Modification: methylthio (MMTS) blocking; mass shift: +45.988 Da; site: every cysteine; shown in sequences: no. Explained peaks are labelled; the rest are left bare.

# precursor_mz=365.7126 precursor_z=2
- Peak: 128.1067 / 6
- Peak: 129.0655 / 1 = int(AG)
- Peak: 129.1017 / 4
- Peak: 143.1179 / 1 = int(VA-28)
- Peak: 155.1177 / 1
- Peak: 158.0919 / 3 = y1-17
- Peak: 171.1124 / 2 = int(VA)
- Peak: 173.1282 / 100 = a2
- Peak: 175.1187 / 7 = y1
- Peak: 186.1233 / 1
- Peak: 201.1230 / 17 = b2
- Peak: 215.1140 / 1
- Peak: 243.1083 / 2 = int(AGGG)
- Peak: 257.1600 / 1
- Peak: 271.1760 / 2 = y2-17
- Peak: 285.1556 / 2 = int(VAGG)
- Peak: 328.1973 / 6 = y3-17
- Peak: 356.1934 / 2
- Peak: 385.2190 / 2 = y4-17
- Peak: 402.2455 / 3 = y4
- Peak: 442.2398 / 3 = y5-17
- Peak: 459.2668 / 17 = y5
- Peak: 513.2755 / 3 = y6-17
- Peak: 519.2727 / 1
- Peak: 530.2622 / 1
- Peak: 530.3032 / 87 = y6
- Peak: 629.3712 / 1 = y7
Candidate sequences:
  TVAGGGLR	very strong
Molecular formula: C30H55N11O10
Theoretical neutral mass: 729.4133 Da
Intensity explained: 93%
Bonds covered: 5 of 7
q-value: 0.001
Measured neutral mass: 729.411 Da
Order taken from the database: G5-L7

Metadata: Species sampled: Marchantia polymorpha. The proteins underwent trypsin digestion. The spectra come from Orbitrap Exploris 480, and fragmentation was by HCD.